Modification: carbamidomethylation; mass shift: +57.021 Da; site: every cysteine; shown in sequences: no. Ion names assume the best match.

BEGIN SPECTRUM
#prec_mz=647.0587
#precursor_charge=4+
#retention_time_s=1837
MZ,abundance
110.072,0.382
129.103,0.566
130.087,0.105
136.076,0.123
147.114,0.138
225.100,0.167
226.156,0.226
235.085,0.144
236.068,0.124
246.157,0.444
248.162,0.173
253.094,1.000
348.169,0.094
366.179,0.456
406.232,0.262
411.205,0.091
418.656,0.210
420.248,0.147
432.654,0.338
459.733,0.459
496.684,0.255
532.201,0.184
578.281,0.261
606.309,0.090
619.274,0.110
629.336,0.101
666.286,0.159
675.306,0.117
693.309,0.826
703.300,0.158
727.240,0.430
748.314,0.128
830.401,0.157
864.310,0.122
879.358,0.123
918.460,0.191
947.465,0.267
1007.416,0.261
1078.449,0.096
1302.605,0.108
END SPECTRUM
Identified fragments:
- 110.072: imm. H
- 129.103: y1-H2O+
- 130.087: y1-NH3+
- 147.114: y1+
- 225.100: a2+
- 226.156: int. PK
- 235.085: b2-H2O+
- 248.162: y2+
- 253.094: b2+
- 348.169: b3-H2O+
- 366.179: b3+
- 406.232: y4+
- 411.205: y8++
- 459.733: y9++
- 578.281: y6+
- 693.309: y7+
- 703.300: b6-H2O+
- 918.460: y9+
Suggested sequence: DHIMSHPALHDALNDPKN[+0.9840]GDSATK [90%]
Modifications: deamidation on N18
Chemical formula: C108H169N33O39S
Calculated mass: 2584.1976 Da
Mass error: +3.1 ppm
Explained intensity: 58%
Bonds covered: 9 of 23
Taxon: Homo sapiens
Observed mass: 2584.206 Da
Residues whose order the peaks leave open: D1-H2, M4-D15, G19-D20, S21-A22

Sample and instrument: Organism of origin: Homo sapiens. Proteins were proteolysed with trypsin. Fragmentation was done with HCD.